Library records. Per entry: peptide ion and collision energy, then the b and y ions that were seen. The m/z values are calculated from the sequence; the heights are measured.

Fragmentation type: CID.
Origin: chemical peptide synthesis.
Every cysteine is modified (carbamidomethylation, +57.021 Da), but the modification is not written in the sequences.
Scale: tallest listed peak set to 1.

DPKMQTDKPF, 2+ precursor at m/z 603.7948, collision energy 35
Masse 166.086, Int. 0.001 <y1>
Masse 213.087, Int. 0.002 <b2>
Masse 263.139, Int. 0.070 <y2>
Masse 304.158, Int. 0.001 <y5++>
Masse 341.182, Int. 0.011 <b3>
Masse 351.168, Int. 0.005 <b6++>
Masse 368.187, Int. 0.004 <y6++>
Masse 391.234, Int. 0.027 <y3>
Masse 408.681, Int. 0.004 <b7++>
Masse 472.222, Int. 0.018 <b4>
Masse 497.755, Int. 0.053 <y8++>
Masse 506.261, Int. 0.023 <y4>
Masse 521.255, Int. 0.063 <b9++>
Masse 546.281, Int. 1.000 <y9++>
Masse 607.309, Int. 0.002 <y5>
Masse 701.329, Int. 0.025 <b6>
Masse 735.367, Int. 0.028 <y6>
Masse 816.356, Int. 0.024 <b7>
Masse 866.408, Int. 0.039 <y7>
Masse 944.451, Int. 0.042 <b8>
Masse 994.503, Int. 0.003 <y8>
Masse 1041.503, Int. 0.003 <b9>
Masse 1091.555, Int. 0.001 <y9>

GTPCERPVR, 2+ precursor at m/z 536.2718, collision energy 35
Masse 159.076, Int. 0.003 <b2>
Masse 175.119, Int. 0.057 <y1>
Masse 256.129, Int. 0.011 <b3>
Masse 264.174, Int. 0.028 <y4++>
Masse 274.187, Int. 0.001 <y2>
Masse 328.696, Int. 0.009 <y5++>
Masse 351.155, Int. 0.003 <b6++>
Masse 371.240, Int. 0.078 <y3>
Masse 408.711, Int. 0.011 <y6++>
Masse 416.160, Int. 0.009 <b4>
Masse 449.216, Int. 0.265 <b8++>
Masse 457.237, Int. 0.278 <y7++>
Masse 507.761, Int. 0.032 <y8++>
Masse 527.341, Int. 1.000 <y4>
Masse 545.202, Int. 0.014 <b5>
Masse 656.384, Int. 0.011 <y5>
Masse 701.304, Int. 0.050 <b6>
Masse 798.356, Int. 0.005 <b7>
Masse 816.414, Int. 0.120 <y6>
Masse 897.425, Int. 0.112 <b8>
Masse 913.467, Int. 0.023 <y7>

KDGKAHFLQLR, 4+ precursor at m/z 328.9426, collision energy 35
Masse 144.605, Int. 0.006 <y2++>
Masse 151.079, Int. 0.001 <b3++>
Masse 167.432, Int. 0.001 <b5+++>
Masse 175.119, Int. 0.081 <y1>
Masse 213.119, Int. 0.012 <b6+++>
Masse 215.126, Int. 0.007 <b4++>
Masse 244.129, Int. 0.054 <b2>
Masse 262.142, Int. 0.025 <b7+++>
Masse 265.176, Int. 0.010 <y4++>
Masse 288.203, Int. 0.294 <y2>
Masse 295.508, Int. 0.015 <y7+++>
Masse 299.836, Int. 0.086 <b8+++>
Masse 301.151, Int. 0.016 <b3>
Masse 319.174, Int. 0.080 <b6++>
Masse 338.711, Int. 0.039 <y5++>
Masse 342.522, Int. 0.029 <b9+++>
Masse 357.214, Int. 1.000 <y9+++>
Masse 380.217, Int. 0.069 <b10+++>
Masse 392.709, Int. 0.084 <b7++>
Masse 407.240, Int. 0.067 <y6++>
Masse 416.262, Int. 0.240 <y3>
Masse 429.246, Int. 0.026 <b4>
Masse 442.759, Int. 0.038 <y7++>
Masse 449.251, Int. 0.068 <b8++>
Masse 500.283, Int. 0.004 <b5>
Masse 513.280, Int. 0.011 <b9++>
Masse 529.346, Int. 0.017 <y4>
Masse 535.317, Int. 0.001 <y9++>
Masse 637.342, Int. 0.001 <b6>
Masse 676.414, Int. 0.002 <y5>

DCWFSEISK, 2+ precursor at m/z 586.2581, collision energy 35
Masse 234.145, Int. 0.068 <y2>
Masse 276.065, Int. 0.274 <b2>
Masse 282.155, Int. 0.001 <y5++>
Masse 347.229, Int. 0.069 <y3>
Masse 448.729, Int. 0.009 <y7++>
Masse 462.144, Int. 0.182 <b3>
Masse 476.271, Int. 0.073 <y4>
Masse 528.745, Int. 0.093 <y8++>
Masse 563.304, Int. 0.439 <y5>
Masse 609.213, Int. 0.088 <b4>
Masse 696.245, Int. 0.041 <b5>
Masse 710.372, Int. 0.599 <y6>
Masse 825.287, Int. 0.038 <b6>
Masse 896.451, Int. 1.000 <y7>
Masse 938.371, Int. 0.112 <b7>
Masse 1025.403, Int. 0.054 <b8>
Masse 1056.482, Int. 0.005 <y8>

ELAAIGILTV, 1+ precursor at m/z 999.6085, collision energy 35
Masse 314.171, Int. 0.013 <b3>
Masse 332.218, Int. 0.003 <y3>
Masse 385.208, Int. 0.051 <b4>
Masse 445.302, Int. 0.004 <y4>
Masse 498.292, Int. 0.116 <b5>
Masse 502.324, Int. 0.039 <y5>
Masse 555.314, Int. 0.317 <b6>
Masse 615.408, Int. 0.134 <y6>
Masse 668.398, Int. 1.000 <b7>
Masse 686.445, Int. 0.064 <y7>
Masse 757.482, Int. 0.031 <y8>
Masse 781.482, Int. 0.867 <b8>
Masse 870.566, Int. 0.001 <y9>
Masse 882.529, Int. 0.763 <b9>

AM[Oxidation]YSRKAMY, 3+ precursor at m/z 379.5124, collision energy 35
Masse 182.081, Int. 0.191 <y1>
Masse 219.080, Int. 0.089 <b2>
Masse 313.122, Int. 0.021 <y2>
Masse 313.142, Int. 0.021 <b5++>
Masse 334.681, Int. 0.025 <y5++>
Masse 382.143, Int. 0.002 <b3>
Masse 384.159, Int. 0.001 <y3>
Masse 412.708, Int. 0.016 <b7++>
Masse 459.729, Int. 1.000 <y7++>
Masse 469.175, Int. 0.018 <b4>
Masse 478.228, Int. 0.361 <b8++>
Masse 512.254, Int. 0.008 <y4>
Masse 533.246, Int. 0.420 <y8++>
Masse 625.276, Int. 0.002 <b5>
Masse 668.355, Int. 0.001 <y5>
Masse 753.371, Int. 0.003 <b6>
Masse 755.387, Int. 0.004 <y6>
Masse 824.408, Int. 0.001 <b7>

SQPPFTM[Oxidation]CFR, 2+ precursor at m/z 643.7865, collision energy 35
Masse 216.098, Int. 0.021 <b2>
Masse 313.151, Int. 0.003 <b3>
Masse 322.187, Int. 0.001 <y2>
Masse 365.654, Int. 0.001 <y5++>
Masse 410.203, Int. 0.001 <b4>
Masse 439.188, Int. 0.001 <y6++>
Masse 482.218, Int. 0.002 <y3>
Masse 536.241, Int. 1.000 <y8++>
Masse 557.272, Int. 0.002 <b5>
Masse 600.270, Int. 0.002 <y9++>
Masse 629.253, Int. 0.003 <y4>
Masse 658.320, Int. 0.001 <b6>
Masse 730.301, Int. 0.002 <y5>
Masse 805.355, Int. 0.001 <b7>
Masse 877.370, Int. 0.001 <y6>
Masse 965.386, Int. 0.001 <b8>
Masse 974.422, Int. 0.014 <y7>
Masse 1071.475, Int. 0.114 <y8>
Masse 1112.454, Int. 0.002 <b9>
Masse 1199.534, Int. 0.001 <y9>